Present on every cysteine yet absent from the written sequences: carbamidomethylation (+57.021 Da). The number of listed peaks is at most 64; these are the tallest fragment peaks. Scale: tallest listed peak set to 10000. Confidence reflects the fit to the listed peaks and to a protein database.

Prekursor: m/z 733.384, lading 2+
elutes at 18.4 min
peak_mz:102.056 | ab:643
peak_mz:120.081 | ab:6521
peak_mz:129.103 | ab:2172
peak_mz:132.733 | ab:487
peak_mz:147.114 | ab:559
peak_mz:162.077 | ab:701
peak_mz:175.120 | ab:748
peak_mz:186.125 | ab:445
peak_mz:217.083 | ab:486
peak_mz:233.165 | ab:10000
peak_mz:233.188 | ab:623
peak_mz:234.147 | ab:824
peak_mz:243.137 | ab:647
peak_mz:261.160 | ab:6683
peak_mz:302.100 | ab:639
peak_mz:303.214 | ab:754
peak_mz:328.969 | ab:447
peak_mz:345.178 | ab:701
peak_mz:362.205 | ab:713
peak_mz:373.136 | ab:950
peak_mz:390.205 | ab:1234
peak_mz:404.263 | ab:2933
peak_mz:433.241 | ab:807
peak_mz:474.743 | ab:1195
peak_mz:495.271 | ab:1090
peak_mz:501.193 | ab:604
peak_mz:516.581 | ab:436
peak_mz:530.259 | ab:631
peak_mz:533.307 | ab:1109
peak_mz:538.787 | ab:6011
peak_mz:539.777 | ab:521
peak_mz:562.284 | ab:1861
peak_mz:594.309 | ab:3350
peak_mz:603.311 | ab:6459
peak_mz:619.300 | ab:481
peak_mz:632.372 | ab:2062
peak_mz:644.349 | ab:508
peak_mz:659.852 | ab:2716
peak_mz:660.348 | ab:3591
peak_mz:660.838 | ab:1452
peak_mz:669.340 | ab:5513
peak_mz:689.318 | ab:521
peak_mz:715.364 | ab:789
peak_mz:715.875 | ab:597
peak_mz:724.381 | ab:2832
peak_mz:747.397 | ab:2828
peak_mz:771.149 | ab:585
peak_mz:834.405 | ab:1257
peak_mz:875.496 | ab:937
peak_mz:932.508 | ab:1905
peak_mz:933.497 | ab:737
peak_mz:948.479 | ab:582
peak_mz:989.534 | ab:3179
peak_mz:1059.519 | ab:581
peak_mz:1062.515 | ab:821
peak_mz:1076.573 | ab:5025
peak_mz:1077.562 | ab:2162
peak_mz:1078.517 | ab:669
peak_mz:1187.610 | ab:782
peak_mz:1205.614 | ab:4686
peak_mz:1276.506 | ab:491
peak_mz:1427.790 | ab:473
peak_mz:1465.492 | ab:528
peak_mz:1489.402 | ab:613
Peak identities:
y(1)	147.114
y(2)	303.214
y(3)	404.263
y(4)	533.307
y(5)	632.372
y(6)	747.397
y(7)	875.496
y(8)	932.508
y(9)	989.534
y(9)++	495.271
y(10)	1076.573
y(10)++	538.787
y(11)	1205.614
y(11)++	603.311
y(12)++	659.852
b(2)	261.160
b(3)	390.205
b(8)	834.405
b(10)	1062.515
y(1)-H2O	129.103
y(11)-H2O	1187.610
y(11)-H2O++	594.309
a(2)	233.165
a(3)	362.205
parent-H2O++	724.381
internal-GK	186.125
internal-ES	217.083
imm E	102.056
imm F	120.081
y(12)++ isotope	660.348
What it could be:
1) FLESGGKDVETRK 0.99
Mods: none | Chemical formula: C63H104N18O22 | Calculated monoisotopic mass: 1464.7573 Da | Bond coverage: 12 of 12 | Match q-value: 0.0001 | Species: Mus musculus | Order taken from the database: none

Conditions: The sample was prepared from Mus musculus. Digestion: trypsin. These are HCD spectra acquired on Q Exactive.